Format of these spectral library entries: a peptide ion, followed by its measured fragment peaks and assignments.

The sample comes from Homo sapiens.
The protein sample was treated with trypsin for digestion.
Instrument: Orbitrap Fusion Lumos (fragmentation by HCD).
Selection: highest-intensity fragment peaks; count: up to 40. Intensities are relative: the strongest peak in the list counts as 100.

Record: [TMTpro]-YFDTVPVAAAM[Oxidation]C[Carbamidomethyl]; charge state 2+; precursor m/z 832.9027
<peaks>
	138.0551 13
	149.5177 6
	149.5225 8
	149.5278 12
	149.5327 8
	149.5377 20
	149.5433 30
	149.5489 18
	149.5537 9
	149.5588 12
	149.5640 7
	149.5689 6
	169.1336 11 VP-CO internal
	178.4087 18
	179.0485 11 y1
	197.1284 11 VP internal
	219.0798 10 AM[Oxidation] internal
	234.0543 7
	262.0858 15 y2-CH4SO
	268.1656 24 PVA internal
	326.0841 41 y2
	333.1228 8 y3-CH4SO
	339.2029 14 PVAA internal
	397.1212 11 y3
	410.2400 6 PVAAA internal
	468.2783 14 b1
	514.2752 5
	615.3470 7 b2
	730.3737 32 b3
	735.3165 7 y7
	787.3944 5
	801.4631 6
	813.4106 19 b4-H2O
	886.4631 7
	902.4947 19 a5
	912.4791 25 b5-H2O
	920.3993 6
	930.4892 100 b5
	1126.6097 10 b7
	1197.6466 6 b8
</peaks>
Estimated confidence: confident

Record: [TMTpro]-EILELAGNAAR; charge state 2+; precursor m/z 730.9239
<peaks>
	175.1185 18 y1
	178.4071 100
	178.4135 8
	179.0480 12
	230.1695 8
	290.0797 14
	397.7126 10
	404.2825 10
	434.2568 23 b1
	547.3403 14 b2
	559.2938 7 y6
	608.3493 5
	660.4255 8 b3
	672.3779 19 y7
	721.9185 8 p-H2O^2
	789.4675 22 b4
	801.4205 9 y8
	902.5532 12 b5
	913.4227 39
	914.5042 16 y9
	944.5350 9
	973.5862 10 b6
	998.5125 6
	1027.5887 26 y10
	1156.6310 8
	1215.6898 5 b9
	1228.6658 7
	1231.6753 10
	1282.6766 11
	1286.7009 5
	1287.6938 6
	1288.6951 9
	1298.7056 18
	1299.7025 62
	1300.7024 76
	1303.7129 49
	1304.7173 56
	1305.7203 86
	1328.6976 5
	1329.7014 5
</peaks>
Estimated confidence: confident